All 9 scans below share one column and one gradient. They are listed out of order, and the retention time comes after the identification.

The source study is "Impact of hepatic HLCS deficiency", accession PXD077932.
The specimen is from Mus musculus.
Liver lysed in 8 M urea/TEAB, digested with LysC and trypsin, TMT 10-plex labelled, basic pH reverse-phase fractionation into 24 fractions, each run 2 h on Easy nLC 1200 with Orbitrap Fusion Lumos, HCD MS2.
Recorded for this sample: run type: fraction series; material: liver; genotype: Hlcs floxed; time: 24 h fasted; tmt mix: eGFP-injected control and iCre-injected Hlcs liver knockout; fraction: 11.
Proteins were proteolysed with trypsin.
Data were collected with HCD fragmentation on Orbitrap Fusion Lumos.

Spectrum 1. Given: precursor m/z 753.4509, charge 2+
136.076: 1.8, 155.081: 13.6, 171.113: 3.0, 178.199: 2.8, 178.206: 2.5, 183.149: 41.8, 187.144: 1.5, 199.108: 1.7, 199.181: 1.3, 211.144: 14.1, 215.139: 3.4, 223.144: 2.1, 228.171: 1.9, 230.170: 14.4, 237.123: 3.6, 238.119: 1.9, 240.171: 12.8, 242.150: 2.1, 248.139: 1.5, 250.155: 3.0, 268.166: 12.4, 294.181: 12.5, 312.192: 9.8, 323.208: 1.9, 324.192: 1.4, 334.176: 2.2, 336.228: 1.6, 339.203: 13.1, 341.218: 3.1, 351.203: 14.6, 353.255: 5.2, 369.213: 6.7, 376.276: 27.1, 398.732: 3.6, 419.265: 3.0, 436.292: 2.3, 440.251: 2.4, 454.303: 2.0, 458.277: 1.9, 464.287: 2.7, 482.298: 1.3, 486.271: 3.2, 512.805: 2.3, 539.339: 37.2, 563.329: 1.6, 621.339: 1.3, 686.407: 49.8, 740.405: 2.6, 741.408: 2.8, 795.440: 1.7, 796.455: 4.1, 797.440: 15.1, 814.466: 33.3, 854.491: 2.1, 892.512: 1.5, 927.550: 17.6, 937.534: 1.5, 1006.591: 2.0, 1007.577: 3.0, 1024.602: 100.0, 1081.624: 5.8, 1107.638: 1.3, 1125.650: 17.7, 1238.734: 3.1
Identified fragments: 136.076 immonium Y | 155.081 int(GP) | 171.113 b2 | 183.149 int(PI-CO) | 187.144 int(IT-CO) | 199.108 int(TP) | 211.144 int(PI) | 215.139 int(IT) | 230.170 whole tag | 240.171 a3 | 242.150 int(LQ) | 250.155 b3-H2O | 268.166 b3 | 294.181 int(PIT-H2O) | 312.192 int(PIT) | 339.203 int(PLQ) | 369.213 int(GPIT) | 376.276 y1 | 440.251 int(TPLQ) | 454.303 a5 | 482.298 b5 | 486.271 int(PLQF) | 512.805 y6++ | 539.339 y2 | 563.329 y7++ | 686.407 y3 | 796.455 y4-H2O | 797.440 y4-NH3 | 814.466 y4 | 927.550 y5 | 1007.577 y6-NH3 | 1024.602 y6 | 1107.638 y7-H2O | 1125.650 y7 | 1238.734 y8
Suggested sequence: IGPITPLQFYK[TMT6plex] (prob. 0.99)
Elution time: 64.8 minutes

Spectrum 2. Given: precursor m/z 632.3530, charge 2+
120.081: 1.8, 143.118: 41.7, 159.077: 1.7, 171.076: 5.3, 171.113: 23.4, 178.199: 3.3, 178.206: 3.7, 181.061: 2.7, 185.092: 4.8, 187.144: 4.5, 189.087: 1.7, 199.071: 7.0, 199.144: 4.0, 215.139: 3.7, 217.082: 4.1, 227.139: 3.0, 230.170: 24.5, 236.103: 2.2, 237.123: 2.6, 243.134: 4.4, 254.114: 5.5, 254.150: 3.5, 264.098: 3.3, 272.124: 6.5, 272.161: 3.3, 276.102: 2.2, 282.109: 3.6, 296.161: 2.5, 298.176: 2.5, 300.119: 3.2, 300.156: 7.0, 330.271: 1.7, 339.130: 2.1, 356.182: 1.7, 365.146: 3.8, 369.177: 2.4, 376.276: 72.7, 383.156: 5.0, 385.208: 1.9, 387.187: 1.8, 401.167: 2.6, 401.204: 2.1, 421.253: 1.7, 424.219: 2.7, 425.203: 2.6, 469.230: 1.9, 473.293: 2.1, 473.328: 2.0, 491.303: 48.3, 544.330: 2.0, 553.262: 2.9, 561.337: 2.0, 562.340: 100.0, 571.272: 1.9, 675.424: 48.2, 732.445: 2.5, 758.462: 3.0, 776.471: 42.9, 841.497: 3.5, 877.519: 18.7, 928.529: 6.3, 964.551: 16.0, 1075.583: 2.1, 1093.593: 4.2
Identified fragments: 143.118 a2 | 171.076 int(ST-H2O) | 171.113 b2 | 187.144 int(TL-CO) | 189.087 int(ST) | 199.071 int(ES-H2O) | 215.139 int(TL) | 217.082 int(ES) | 230.170 whole tag | 243.134 int(LE) | 272.161 a3 | 300.156 b3 | 369.177 b4-H2O | 376.276 y1 | 387.187 b4 | 401.204 int(TLAD) | 473.293 y2-H2O | 491.303 y2 | 544.330 y3-H2O | 562.340 y3 | 571.272 b6-H2O | 675.424 y4 | 758.462 y5-H2O | 776.471 y5 | 877.519 y6 | 964.551 y7 | 1075.583 y8-H2O | 1093.593 y8
Suggested sequence: GLESTTLADK[TMT6plex] (prob. 0.99)
Elution time: 39.6 minutes

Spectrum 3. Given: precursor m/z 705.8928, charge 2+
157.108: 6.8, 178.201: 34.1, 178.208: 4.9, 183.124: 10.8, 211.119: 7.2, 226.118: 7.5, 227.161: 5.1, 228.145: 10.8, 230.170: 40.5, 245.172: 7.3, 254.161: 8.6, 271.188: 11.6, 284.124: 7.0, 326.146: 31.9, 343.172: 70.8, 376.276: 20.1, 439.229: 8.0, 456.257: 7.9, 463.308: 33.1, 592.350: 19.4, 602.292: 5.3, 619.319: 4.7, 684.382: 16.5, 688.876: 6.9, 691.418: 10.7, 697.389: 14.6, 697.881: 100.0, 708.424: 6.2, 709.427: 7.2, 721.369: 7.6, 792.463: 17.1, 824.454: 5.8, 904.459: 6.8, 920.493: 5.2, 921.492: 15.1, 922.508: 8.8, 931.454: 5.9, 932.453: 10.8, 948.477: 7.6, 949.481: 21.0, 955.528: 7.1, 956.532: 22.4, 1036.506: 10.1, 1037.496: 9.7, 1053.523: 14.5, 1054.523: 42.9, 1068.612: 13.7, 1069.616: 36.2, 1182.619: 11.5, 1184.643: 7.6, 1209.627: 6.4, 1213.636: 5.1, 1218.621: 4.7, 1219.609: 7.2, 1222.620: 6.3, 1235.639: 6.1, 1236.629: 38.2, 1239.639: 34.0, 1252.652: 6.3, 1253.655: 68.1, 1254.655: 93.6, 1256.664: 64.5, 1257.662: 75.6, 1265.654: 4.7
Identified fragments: 211.119 b2-NH3 | 228.145 b2 | 230.170 whole tag | 326.146 b3-NH3 | 343.172 b3 | 376.276 y1 | 439.229 b4-NH3 | 456.257 b4 | 463.308 y2 | 592.350 y3 | 602.292 b5-NH3 | 619.319 b5 | 691.418 y4 | 792.463 y5 | 931.454 b8-NH3 | 948.477 b8 | 955.528 y6 | 1068.612 y7
Suggested sequence: RADLYTVESK[TMT6plex] (prob. 0.99)
Elution time: 32.3 minutes

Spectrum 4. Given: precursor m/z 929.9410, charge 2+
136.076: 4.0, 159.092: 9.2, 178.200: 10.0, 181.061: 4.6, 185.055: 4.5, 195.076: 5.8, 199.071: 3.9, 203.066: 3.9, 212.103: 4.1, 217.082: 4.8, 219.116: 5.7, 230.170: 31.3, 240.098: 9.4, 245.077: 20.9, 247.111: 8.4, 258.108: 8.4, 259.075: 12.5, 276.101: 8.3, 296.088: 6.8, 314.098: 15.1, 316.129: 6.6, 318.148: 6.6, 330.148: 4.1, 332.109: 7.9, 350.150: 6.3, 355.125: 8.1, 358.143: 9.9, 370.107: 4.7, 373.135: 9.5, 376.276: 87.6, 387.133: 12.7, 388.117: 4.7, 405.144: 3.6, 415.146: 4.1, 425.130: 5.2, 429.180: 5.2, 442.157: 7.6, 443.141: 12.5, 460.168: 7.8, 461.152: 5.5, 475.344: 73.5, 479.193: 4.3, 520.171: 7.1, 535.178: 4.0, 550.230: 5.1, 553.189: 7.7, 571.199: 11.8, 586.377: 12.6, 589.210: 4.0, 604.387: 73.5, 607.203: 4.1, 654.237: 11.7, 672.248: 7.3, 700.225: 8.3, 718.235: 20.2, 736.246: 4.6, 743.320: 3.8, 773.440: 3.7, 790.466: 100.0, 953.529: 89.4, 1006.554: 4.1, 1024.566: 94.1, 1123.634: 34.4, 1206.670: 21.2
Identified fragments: 136.076 immonium Y | 159.092 immonium W | 185.055 int(SD-H2O) | 199.071 b2-H2O | 203.066 int(SD) | 217.082 b2 | 219.116 int(M[Oxidation]V-CO) | 230.170 whole tag | 240.098 int(EQ-H2O) | 245.077 int(DE) | 247.111 int(M[Oxidation]V) | 258.108 int(EQ) | 276.101 int(QM[Oxidation]) | 314.098 b3-H2O | 316.129 int(WE) | 318.148 int(M[Oxidation]VA) | 332.109 b3 | 350.150 int(YW) | 355.125 int(DEQ-H2O) | 373.135 int(DEQ) | 376.276 y1 | 387.133 int(EQM[Oxidation]-H2O) | 405.144 int(EQM[Oxidation]) | 443.141 b4-H2O | 460.168 int(SDEQ) | 461.152 b4 | 475.344 y2 | 479.193 int(YWE) | 520.171 int(DEQM[Oxidation]) | 550.230 int(AYWE) | 571.199 b5-H2O | 586.377 y3-H2O | 589.210 b5 | 604.387 y3 | 672.248 b6-CH4SO | 718.235 b6-H2O | 736.246 b6 | 773.440 y4-NH3 | 790.466 y4 | 953.529 y5 | 1006.554 y6-H2O | 1024.566 y6 | 1123.634 y7 | 1206.670 y8-CH4SO
Suggested sequence: ESDEQM[Oxidation]VAYWEVK[TMT6plex] (prob. 0.99)
Elution time: 56.8 minutes

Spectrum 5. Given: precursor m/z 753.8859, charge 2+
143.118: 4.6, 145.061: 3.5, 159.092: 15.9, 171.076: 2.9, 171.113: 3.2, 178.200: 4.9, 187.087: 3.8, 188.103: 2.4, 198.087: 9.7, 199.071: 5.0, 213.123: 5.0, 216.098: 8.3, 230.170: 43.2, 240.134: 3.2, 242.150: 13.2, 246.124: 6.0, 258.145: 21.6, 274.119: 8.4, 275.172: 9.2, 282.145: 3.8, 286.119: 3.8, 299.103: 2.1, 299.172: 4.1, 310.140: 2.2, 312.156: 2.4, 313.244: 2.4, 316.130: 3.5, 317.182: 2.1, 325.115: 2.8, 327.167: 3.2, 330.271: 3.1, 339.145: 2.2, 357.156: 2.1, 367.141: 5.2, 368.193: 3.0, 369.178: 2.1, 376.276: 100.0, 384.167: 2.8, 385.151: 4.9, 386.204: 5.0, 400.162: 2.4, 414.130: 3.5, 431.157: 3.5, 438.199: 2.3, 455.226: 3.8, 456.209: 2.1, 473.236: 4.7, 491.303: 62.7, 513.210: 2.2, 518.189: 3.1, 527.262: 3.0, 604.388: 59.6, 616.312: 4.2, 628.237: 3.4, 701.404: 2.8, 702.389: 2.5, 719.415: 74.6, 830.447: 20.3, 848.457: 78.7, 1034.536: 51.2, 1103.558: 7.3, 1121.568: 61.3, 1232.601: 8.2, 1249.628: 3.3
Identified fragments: 143.118 int(GL-CO) | 145.061 b2 | 159.092 immonium W | 171.113 int(GL) | 188.103 int(QS-CO) | 198.087 int(QS-H2O) | 216.098 int(QS) | 230.170 whole tag | 240.134 b3-H2O | 242.150 int(LQ) | 246.124 int(SW-CO) | 258.145 b3 | 274.119 int(SW) | 299.172 int(GLQ) | 316.130 int(WE) | 368.193 b4-H2O | 369.178 b4-NH3 | 376.276 y1 | 386.204 b4 | 431.157 int(WED) | 455.226 b5-H2O | 456.209 b5-NH3 | 473.236 b5 | 491.303 y2 | 518.189 int(SWED) | 604.388 y3 | 616.312 y8-H2O++ | 701.404 y4-H2O | 702.389 y4-NH3 | 719.415 y4 | 830.447 y5-H2O | 848.457 y5 | 1034.536 y6 | 1103.558 y7-H2O | 1121.568 y7 | 1232.601 y8-NH3 | 1249.628 y8
Suggested sequence: SGLQSWEDIDK[TMT6plex] (prob. 0.99)
Elution time: 56.8 minutes

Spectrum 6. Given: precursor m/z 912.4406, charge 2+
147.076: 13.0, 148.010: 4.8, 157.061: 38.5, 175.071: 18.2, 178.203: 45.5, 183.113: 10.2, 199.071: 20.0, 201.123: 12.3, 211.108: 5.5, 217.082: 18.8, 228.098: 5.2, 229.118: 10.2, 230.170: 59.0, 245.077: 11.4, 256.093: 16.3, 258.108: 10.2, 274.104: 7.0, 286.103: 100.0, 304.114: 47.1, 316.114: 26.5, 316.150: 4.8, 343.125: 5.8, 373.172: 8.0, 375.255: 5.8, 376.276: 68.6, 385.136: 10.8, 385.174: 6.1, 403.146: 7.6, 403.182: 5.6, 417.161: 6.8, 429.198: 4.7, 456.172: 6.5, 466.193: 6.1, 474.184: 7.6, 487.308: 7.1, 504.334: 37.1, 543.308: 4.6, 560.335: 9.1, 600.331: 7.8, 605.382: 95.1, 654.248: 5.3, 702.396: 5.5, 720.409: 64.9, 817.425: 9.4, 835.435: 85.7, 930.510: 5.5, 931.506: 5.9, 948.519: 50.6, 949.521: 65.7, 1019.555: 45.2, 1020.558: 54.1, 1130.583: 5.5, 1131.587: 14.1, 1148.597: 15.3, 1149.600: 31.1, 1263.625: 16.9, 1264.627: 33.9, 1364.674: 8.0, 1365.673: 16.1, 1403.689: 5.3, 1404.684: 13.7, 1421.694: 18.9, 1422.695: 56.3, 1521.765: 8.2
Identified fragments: 147.076 a2 | 157.061 b2-H2O | 175.071 b2 | 199.071 int(SE-H2O) | 201.123 int(EV-CO) | 211.108 int(EV-H2O) | 217.082 int(SE) | 229.118 int(EV) | 230.170 whole tag | 245.077 int(DE) | 256.093 int(GTD-H2O) | 274.104 int(GTD) | 286.103 b3-H2O | 304.114 b3 | 316.114 int(DEA) | 316.150 int(SEV) | 373.172 int(SEVG) | 376.276 y1 | 385.174 b4-H2O | 403.146 int(GTDE) | 403.182 b4 | 417.161 int(TDEA) | 429.198 int(DEAL) | 487.308 y2-NH3 | 504.334 y2 | 605.382 y3 | 702.396 y4-H2O | 720.409 y4 | 817.425 y5-H2O | 835.435 y5 | 930.510 y6-H2O | 931.506 y6-H2O isotope | 948.519 y6 | 1019.555 y7 | 1020.558 y7 isotope | 1130.583 y8-H2O | 1148.597 y8 | 1263.625 y9 | 1364.674 y10 | 1403.689 y11-H2O | 1421.694 y11
Suggested sequence: SSEVGTDEALDDTQK[TMT6plex] (prob. 0.99)
Elution time: 36.7 minutes

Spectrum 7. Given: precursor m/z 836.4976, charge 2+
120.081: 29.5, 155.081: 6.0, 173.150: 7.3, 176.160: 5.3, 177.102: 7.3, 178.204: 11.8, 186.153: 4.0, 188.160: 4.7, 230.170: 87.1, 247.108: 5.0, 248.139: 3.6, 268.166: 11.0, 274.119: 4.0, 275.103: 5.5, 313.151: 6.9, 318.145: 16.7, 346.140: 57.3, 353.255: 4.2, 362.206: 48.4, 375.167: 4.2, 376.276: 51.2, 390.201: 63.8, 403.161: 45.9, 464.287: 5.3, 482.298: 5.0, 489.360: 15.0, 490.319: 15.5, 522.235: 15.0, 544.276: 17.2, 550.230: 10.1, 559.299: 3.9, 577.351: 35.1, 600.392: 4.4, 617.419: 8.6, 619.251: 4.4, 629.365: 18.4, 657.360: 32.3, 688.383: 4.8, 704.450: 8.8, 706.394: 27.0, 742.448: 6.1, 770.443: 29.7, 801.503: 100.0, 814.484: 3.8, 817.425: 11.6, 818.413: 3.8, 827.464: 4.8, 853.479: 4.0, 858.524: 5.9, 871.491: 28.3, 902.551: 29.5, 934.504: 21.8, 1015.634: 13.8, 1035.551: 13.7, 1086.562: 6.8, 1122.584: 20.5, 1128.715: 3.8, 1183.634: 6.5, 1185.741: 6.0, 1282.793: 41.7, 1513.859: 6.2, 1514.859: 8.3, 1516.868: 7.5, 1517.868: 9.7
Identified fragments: 155.081 int(PG) | 230.170 whole tag | 268.166 int(PGL) | 313.151 int(PSQ) | 362.206 a1 | 376.276 y1 | 390.201 b1 | 482.298 int(PGLLT) | 489.360 y2 | 544.276 b3 | 600.392 y3-NH3 | 617.419 y3 | 629.365 a4 | 657.360 b4 | 704.450 y4 | 742.448 a5 | 770.443 b5 | 801.503 y5 | 853.479 b6-H2O | 871.491 b6 | 902.551 y6 | 1015.634 y7 | 1128.715 y8 | 1183.634 b9 | 1185.741 y9 | 1282.793 y10
Suggested sequence: [TMT6plex]-C[Carbamidomethyl]PGLLTPSQIK[TMT6plex] (prob. 0.99)
Elution time: 56.5 minutes

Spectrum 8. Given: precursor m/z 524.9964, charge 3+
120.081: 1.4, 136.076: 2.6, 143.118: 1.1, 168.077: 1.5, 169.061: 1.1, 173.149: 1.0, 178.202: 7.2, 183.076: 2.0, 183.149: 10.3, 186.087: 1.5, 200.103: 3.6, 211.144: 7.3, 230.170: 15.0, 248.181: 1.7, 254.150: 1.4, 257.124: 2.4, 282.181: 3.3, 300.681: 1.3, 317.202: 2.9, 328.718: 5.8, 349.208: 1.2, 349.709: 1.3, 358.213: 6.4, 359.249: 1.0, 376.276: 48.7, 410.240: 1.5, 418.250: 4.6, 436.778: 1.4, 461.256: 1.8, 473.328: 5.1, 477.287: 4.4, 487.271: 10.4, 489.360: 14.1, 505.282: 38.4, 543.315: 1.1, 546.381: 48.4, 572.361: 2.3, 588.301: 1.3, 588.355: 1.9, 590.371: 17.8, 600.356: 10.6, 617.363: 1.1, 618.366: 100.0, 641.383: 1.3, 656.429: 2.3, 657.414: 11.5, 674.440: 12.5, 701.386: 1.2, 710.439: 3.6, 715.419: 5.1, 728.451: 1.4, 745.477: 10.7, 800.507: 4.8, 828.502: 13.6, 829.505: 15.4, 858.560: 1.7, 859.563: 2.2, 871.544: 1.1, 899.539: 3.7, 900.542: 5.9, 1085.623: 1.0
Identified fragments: 183.149 int(LP-CO) | 186.087 int(QG) | 200.103 int(AQ) | 211.144 int(LP) | 230.170 whole tag | 257.124 int(AQG) | 282.181 int(PLA) | 317.202 b1 | 359.249 y1-NH3 | 376.276 y1 | 410.240 int(PLAQ) | 418.250 b2 | 477.287 a3 | 487.271 b3-H2O | 489.360 y2 | 505.282 b3 | 546.381 y3 | 590.371 a4 | 600.356 b4-H2O | 618.366 b4 | 656.429 y4-H2O | 657.414 y4-NH3 | 674.440 y4 | 715.419 b5 | 728.451 y5-NH3 | 745.477 y5 | 800.507 a6 | 828.502 b6 | 858.560 y6 | 871.544 a7 | 899.539 b7
Suggested sequence: [TMT6plex]-STSLPLAQGIK[TMT6plex] (prob. 0.99)
Elution time: 56.6 minutes

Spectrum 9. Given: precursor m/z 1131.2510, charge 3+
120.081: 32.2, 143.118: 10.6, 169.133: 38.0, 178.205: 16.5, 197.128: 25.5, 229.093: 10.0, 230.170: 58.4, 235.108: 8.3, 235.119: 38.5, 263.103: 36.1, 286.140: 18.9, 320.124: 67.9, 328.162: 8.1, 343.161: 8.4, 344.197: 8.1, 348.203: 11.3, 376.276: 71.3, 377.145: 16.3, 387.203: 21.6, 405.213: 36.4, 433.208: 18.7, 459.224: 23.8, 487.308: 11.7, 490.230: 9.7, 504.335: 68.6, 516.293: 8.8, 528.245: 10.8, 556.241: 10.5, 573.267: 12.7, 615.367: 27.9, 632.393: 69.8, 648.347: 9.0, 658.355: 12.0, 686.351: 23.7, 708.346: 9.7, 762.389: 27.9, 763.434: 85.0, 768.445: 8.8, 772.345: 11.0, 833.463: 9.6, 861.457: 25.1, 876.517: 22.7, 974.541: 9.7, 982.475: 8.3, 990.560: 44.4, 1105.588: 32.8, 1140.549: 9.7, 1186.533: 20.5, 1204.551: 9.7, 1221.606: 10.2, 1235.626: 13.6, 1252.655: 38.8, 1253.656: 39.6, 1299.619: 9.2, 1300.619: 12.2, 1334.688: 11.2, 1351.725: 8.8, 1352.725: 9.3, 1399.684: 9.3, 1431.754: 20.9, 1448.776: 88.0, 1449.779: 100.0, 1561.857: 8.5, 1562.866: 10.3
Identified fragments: 120.081 immonium F | 169.133 int(PV-CO) | 197.128 int(PV) | 229.093 int(NN) | 230.170 whole tag | 235.108 a2 | 235.119 int(PH) | 263.103 b2 | 286.140 int(DGI) | 320.124 b3 | 328.162 int(VNN) | 343.161 int(DNL) | 344.197 int(PVF) | 348.203 int(PHI) | 376.276 y1 | 377.145 int(FDN) | 405.213 a4 | 433.208 b4 | 459.224 int(PVFD) | 487.308 y2-NH3 | 490.230 int(FDNL) | 504.335 y2 | 573.267 int(PVFDN) | 615.367 y3-NH3 | 632.393 y3 | 648.347 int(PHISVN) | 686.351 b7-CH4SO | 763.434 y4 | 876.517 y5 | 990.560 y6 | 1105.588 y7 | 1140.549 b11-CH4SO | 1186.533 b11-H2O | 1204.551 b11 | 1235.626 y8-NH3 | 1252.655 y8 | 1253.656 y8 isotope | 1299.619 b12-H2O | 1300.619 b12-H2O isotope | 1334.688 y9-NH3 | 1351.725 y9 | 1352.725 y9 isotope | 1431.754 y10-NH3 | 1448.776 y10 | 1449.779 y10 isotope | 1561.857 y11 | 1562.866 y11 isotope
Suggested sequence: FDGILGM[Oxidation]GYPHISVNNVLPVFDNLMQQK[TMT6plex] (prob. 0.95)
Elution time: 77.5 minutes